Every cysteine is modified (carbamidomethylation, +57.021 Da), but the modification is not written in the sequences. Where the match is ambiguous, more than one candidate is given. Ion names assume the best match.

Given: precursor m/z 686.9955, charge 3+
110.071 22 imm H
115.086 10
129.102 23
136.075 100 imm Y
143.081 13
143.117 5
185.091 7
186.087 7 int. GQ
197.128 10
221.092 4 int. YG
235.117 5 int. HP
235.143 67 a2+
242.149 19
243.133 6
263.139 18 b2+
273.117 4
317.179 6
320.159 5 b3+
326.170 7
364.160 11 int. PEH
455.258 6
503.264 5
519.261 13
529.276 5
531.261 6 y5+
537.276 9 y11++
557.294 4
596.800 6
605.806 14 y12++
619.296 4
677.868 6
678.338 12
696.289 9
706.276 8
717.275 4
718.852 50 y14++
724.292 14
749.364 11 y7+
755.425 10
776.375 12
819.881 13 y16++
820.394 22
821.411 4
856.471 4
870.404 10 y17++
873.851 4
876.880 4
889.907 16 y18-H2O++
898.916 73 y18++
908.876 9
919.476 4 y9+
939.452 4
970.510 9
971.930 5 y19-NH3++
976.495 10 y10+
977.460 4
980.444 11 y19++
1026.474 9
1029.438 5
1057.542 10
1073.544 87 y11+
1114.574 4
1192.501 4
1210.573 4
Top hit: VYGTSDPEHPGVAAFNGQGR, confident, 99%
Modifications: none; Chemical formula: C89H131N27O30; Explained intensity: 63%; Bond coverage: 11 of 19; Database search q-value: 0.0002; From protein: sulfate adenylyltransferase (sat, A0A9E4KG97); Observed mass: 2057.965 Da; Order not fixed by the main ion series: S5-D6, P7-E8, V12-A13, A14-F15, N16-R20
Looks chimeric with: AAVAGETHEYTDMYPGM(ox)AK, charge 3, m/z 686.64; its peaks: b2+ 143.081 | b3+ 242.149 | y5+ 519.261 | y9+ 1029.438 | y10+ 1192.501

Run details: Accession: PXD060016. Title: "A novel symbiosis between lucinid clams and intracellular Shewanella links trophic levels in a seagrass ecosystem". Metaproteomic study of gill tissue from the lucinid clam Loripes orbiculatus collected in intertidal seagrass meadows at two sites, characterising the sulfur-oxidizing symbiont and a novel intracellular Shewanella symbiont. Twenty specimens (10 per site) were analysed. Conditions of this sample: organism: Loripes orbiculatus with symbionts (Candidatus Thiodiazotropha taylori, Shewanella sp.); material: gill tissue; setting: intertidal seagrass sediment. The protein sample was treated with trypsin for digestion. Which instrument and fragmentation? Q Exactive HF and HCD.